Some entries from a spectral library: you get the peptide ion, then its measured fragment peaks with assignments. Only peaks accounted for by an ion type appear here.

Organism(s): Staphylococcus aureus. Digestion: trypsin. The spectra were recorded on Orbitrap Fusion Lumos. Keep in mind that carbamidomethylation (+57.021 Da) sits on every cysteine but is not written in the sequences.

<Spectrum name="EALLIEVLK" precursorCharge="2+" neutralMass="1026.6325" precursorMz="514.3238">
<m_z>601.392 714.476 488.308 827.563 201.086 342.202 260.197 173.091 359.264 199.180 455.287 227.175 147.112 243.134 296.161 183.076 409.244 356.217 314.170 470.299 898.592 229.118 129.102 583.377 130.086 157.133 185.127</m_z>
<intensity>100 80 50 44 22 21 20 18 15 14 13 12 11 11 10 10 10 8 7 7 6 4 4 3 3 3 2</intensity>
<ann>"y5" "y6" "y4" "y7" "b2" "internal IEV" "y2" "a2" "y3" "internal LL-CO" "internal LIEV" "internal LL" "y1" "internal IE" "b3-H2O" "b2-H2O" "b4-H2O" "internal LIE" "b3" "y4-H2O" "y8" "internal EV" "y1-H2O" "y5-H2O" "y1-NH3" "internal AL-CO" "internal AL"</ann>
</Spectrum>
Probability: 99%

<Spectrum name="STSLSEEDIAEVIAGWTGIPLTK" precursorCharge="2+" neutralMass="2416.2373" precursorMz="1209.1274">
<m_z>458.296 972.546 1156.665 248.159 1455.820 729.444 258.107 628.406 1043.594 849.345 312.190 371.193 461.150 147.113 1384.763</m_z>
<intensity>100 18 17 14 13 13 8 8 7 7 6 6 6 5 4</intensity>
<ann>"y4" "y9" "y11" "y2" "y14" "y7" "b3-H2O" "y6" "y10" "b8" "internal PLT" "b4-H2O" "internal SEED" "y1" "y13"</ann>
</Spectrum>
Probability: 99%

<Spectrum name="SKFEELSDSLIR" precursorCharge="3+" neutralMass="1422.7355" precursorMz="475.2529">
<m_z>690.381 488.321 603.349 621.290 288.203 672.371 401.288 175.118 406.162 277.118 734.377 492.246 216.134 249.123 271.176 203.066 120.080 585.337 803.460 345.189 363.203 593.295 173.128 914.504 175.071 716.364 519.247 785.450 201.123 290.098 534.257 298.140 706.380 316.151 470.309 311.148 932.512 272.088 259.092 936.434 198.124 403.184 471.300 388.151 158.092 384.262</m_z>
<intensity>100 91 69 36 28 25 24 20 16 12 12 9 9 9 8 8 8 8 7 6 6 6 5 5 4 4 4 4 4 4 4 3 3 3 2 2 2 2 2 2 2 2 2 2 2 2</intensity>
<ann>"y6" "y4" "y5" "b5" "y2" "y6-H2O" "y3" "y1" "internal FEE" "internal FE" "b6" "b4" "b2" "internal FE-CO" "y2-NH3" "internal SD" "immonium F" "y5-H2O" "y7" "b3-H2O" "b3" "a5" "internal LS-CO" "y8-H2O" "internal SD-CO" "b6-H2O" "internal FEEL" "y7-H2O" "internal LS" "internal SDS" "internal KFEE" "internal LSD-H2O" "a6" "internal LSD" "y4-H2O" "b5²⁺" "y8" "internal SDS-H2O" "internal EE" "b8" "b2-H2O" "internal LSDS" "y4-NH3" "internal FEE-H2O" "y1-NH3" "y3-NH3"</ann>
</Spectrum>
Probability: 98%

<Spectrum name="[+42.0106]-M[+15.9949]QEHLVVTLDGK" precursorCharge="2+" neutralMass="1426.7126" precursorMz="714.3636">
<m_z>204.134 1427.727 584.212 533.293 731.431 796.365 697.300 981.569 319.163 432.246 732.369 895.442 844.500 190.052 129.102 632.361 147.112 251.151</m_z>
<intensity>100 64 58 53 52 52 43 43 43 42 41 40 38 33 31 30 20 19</intensity>
<ann>"y2" "p" "b4" "y5" "y7" "b6" "b5" "y9" "y3" "y4" "b6-CH4SO" "b7" "y8" "b1" "y1-H2O" "y6" "y1" "internal HL"</ann>
</Spectrum>
Probability: 99%

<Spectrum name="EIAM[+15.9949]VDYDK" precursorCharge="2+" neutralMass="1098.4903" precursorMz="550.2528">
<m_z>639.300 215.139 793.376 857.374 540.231 425.204 786.336 147.113 397.190 262.139 296.161 243.133 429.191 129.102</m_z>
<intensity>100 94 85 61 51 44 25 24 20 19 18 16 15 13</intensity>
<ann>"y5" "a2" "y7-CH4SO" "y7" "y4" "y3" "y6" "y1" "y7-CH4SO²⁺" "y2" "b3-H2O" "b2" "y7²⁺" "y1-H2O"</ann>
</Spectrum>
Probability: 99%